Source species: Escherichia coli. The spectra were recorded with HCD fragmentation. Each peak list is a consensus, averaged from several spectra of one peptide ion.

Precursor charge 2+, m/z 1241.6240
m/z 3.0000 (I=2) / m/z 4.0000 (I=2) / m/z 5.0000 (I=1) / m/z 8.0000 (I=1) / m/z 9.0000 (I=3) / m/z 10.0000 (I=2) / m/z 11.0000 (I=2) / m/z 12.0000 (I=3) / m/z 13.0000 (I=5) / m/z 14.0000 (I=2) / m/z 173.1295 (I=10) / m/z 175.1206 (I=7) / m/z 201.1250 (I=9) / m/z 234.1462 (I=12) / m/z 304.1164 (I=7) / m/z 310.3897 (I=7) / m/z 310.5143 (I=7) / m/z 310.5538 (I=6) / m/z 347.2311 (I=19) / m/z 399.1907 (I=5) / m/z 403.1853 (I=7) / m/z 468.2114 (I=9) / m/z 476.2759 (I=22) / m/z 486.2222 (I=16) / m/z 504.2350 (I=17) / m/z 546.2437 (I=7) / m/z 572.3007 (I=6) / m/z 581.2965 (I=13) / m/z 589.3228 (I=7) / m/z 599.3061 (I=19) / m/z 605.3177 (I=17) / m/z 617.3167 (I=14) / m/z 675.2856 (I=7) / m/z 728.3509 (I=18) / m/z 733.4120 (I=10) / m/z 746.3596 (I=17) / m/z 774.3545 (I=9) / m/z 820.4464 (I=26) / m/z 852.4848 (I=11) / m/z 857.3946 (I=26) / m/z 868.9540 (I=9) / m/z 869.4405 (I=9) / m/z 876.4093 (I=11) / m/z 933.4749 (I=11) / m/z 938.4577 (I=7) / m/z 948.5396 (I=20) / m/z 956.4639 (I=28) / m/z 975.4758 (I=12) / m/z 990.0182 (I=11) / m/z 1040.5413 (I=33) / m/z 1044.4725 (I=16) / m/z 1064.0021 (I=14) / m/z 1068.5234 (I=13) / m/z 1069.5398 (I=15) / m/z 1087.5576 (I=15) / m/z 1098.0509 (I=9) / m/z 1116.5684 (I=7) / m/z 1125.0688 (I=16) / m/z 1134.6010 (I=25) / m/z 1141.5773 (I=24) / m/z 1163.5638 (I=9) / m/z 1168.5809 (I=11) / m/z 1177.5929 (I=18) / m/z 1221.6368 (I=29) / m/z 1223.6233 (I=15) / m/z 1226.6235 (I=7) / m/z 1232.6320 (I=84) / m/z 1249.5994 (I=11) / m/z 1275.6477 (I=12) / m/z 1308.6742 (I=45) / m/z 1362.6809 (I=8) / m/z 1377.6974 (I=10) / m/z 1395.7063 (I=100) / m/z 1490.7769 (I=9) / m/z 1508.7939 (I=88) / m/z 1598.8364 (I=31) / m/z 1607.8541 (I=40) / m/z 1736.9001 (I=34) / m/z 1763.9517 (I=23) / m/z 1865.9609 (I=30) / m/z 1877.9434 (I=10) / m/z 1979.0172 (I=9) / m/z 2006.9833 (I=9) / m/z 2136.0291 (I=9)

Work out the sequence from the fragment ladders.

From precursor m/z 1241.6240 and charge 2+, the neutral mass comes to 2481.233 Da.

y series, reading in from the C-terminus, initial value water plus a proton (19.018):
y2 234.1462: +215.1284 = tentatively K + S, order unknown
y3 347.2311: +113.0849 = L/I
y4 476.2759: +129.0448 = E
y5 605.3177: +129.0418 = E
y6 733.4120: +128.0943 = K
y7 820.4464: +87.0344 = S
y8 948.5396: +128.0932 = K
y(n) 1134.6010: +186.0614 = tentatively W, or A + D, or E + G, order unknown
y(n) 1221.6368: +87.0358 = S
y(n) 1308.6742: +87.0374 = S
y(n) 1395.7063: +87.0321 = S
y(n) 1508.7939: +113.0876 = L/I
y(n) 1607.8541: +99.0602 = V
y(n) 1736.9001: +129.0460 = E
y(n) 1865.9609: +129.0608 = E
Subtract the last y ion from the whole peptide (MH+): 616.28 = a stretch that the mass alone does not identify

From a start of one proton (1.007), the b ions read from the N-terminal end:
b2 201.1250: +200.1177 = tentatively L/I + S, or T + V, order unknown
b4 403.1853: +202.0603 = tentatively A + M, or C + V, or D + S, order unknown
b5 504.2350: +101.0497 = T
b6 617.3167: +113.0817 = L/I
b7 746.3596: +129.0429 = E
b(n) 1087.5576: +341.1980 = a stretch that the mass alone does not identify
b(n) 1877.9434: +790.3858 = a stretch that the mass alone does not identify
b(n) 2006.9833: +129.0399 = E
b(n) 2136.0291: +129.0458 = E
(MH+ - H2O) less the final b ion: 328.20 = a stretch that the mass alone does not identify

Reading, N- to C-terminus: [200.1177 Da][202.0603 Da]TLEEVLSSS[186.0614 Da]KSKEEL[215.1284 Da] (unresolved stretches are given as masses). Mass does not tell L from I, so L stands for either.

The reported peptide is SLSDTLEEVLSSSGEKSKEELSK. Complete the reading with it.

Gap 200.1177 -> SL (200.116)
Gap 202.0603 -> SD (202.059)
Gap 186.0614 -> GE (186.064)
Gap 215.1284 -> SK (215.127)
The whole peptide comes to 2481.233 Da, against 2481.233 measured.

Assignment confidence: 99%
Annotation:
- a2, 173.1295
- b2, 201.1250
- y2, 234.1462
- int SDT, 304.1164
- y3, 347.2311
- b4, 403.1853
- y4, 476.2759
- b5-H2O, 486.2222
- b5, 504.2350
- a6, 589.3228
- b6-H2O, 599.3061
- y5, 605.3177
- b6, 617.3167
- b7-H2O, 728.3509
- y6, 733.4120
- b7, 746.3596
- y7, 820.4464
- b8-H2O, 857.3946
- y16(2+), 868.9540
- y17(2+), 933.4749
- y8, 948.5396
- b9-H2O, 956.4639
- y18(2+), 990.0182
- y19(2+), 1040.5413
- b20(2+), 1068.5234
- b10-H2O, 1069.5398
- b10, 1087.5576
- y20(2+), 1098.0509
- b21(2+), 1125.0688
- y10, 1134.6010
- y21(2+), 1141.5773
- b22(2+), 1168.5809
- y11, 1221.6368
- precursor-H2O(2+), 1232.6320
- y12, 1308.6742
- y13-H2O, 1377.6974
- y13, 1395.7063
- y14-H2O, 1490.7769
- y14, 1508.7939
- y15, 1607.8541
- y16, 1736.9001
- y17, 1865.9609
- b18, 1877.9434
- y18, 1979.0172
- b19, 2006.9833
- b20, 2136.0291